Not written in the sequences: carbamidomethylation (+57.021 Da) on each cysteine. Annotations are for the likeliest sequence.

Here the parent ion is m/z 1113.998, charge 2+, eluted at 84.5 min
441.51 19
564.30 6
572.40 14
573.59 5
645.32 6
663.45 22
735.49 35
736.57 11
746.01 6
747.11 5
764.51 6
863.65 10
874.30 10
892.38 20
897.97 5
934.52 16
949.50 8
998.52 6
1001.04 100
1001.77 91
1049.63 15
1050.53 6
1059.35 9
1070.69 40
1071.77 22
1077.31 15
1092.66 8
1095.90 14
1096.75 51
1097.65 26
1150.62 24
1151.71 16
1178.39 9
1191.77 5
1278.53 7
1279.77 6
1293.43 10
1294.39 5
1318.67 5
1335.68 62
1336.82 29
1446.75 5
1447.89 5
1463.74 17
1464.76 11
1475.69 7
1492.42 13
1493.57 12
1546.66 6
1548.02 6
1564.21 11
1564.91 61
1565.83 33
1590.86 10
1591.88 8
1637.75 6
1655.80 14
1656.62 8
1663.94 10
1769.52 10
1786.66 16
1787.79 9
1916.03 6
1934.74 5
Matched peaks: 441.51 = y3 +FLR[Label:13C(6)], 572.40 = y4 +M, 735.49 = y5 +Y, 863.65 = y6 +Q, 934.52 = y7 +A, 1049.63 = y8 +D, 1150.62 = y9 +T, 1278.53 = y10 +Q, 1335.68 = y11 +G, 1463.74 = y12 +Q, 1564.91 = y13 +T, 1663.94 = y14 +V, 897.97 = y15++ +M, 564.30 = b5, 663.45 = b6 +V, 764.51 = b7 +T, 892.38 = b8 +Q, 949.50 = b9 +G, 1077.31 = b10 +Q, 1178.39 = b11 +T, 1293.43 = b12 +D, 1492.42 = b14 +AQ, 1655.80 = b15 +Y, 1786.66 = b16 +M, 1318.67 = y11-NH3, 1446.75 = y12-NH3, 1546.66 = y13-H2O, 645.32 = b6-H2O, 874.30 = b8-H2O, 1059.35 = b10-H2O, 1475.69 = b14-NH3, 1637.75 = b15-H2O, 573.59 = y4 isotope, 736.57 = y5 isotope, 1050.53 = y8 isotope, 1151.71 = y9 isotope, 1294.39 = b12 isotope, 1336.82 = y11 isotope, 1447.89 = y12-NH3 isotope, 1464.76 = y12 isotope, 1493.57 = b14 isotope, 1565.83 = y13 isotope, 1656.62 = b15 isotope, 1787.79 = b16 isotope
Putative peptide: DMGEMVTQGQTDAQYMFLR[Label:13C(6)] [confident]
Elemental formula: C87[13C]6H145N25O32S3
Monoisotopic mass: 2225.9851 Da
Matched intensity: 59%
Bonds covered: 13 of 18
Organism: Mus musculus

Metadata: The biological material was derived from Mus musculus. Sample details: strain: TtT/GF; material: cultured cells; silac mix: vehicle (light) and SB431542 TGFβ receptor I inhibitor (heavy); fraction: fraction 2. Peptides were generated by digestion with trypsin. Run on LTQ Orbitrap. MS2 resolution: low (0.5 m/z tolerance).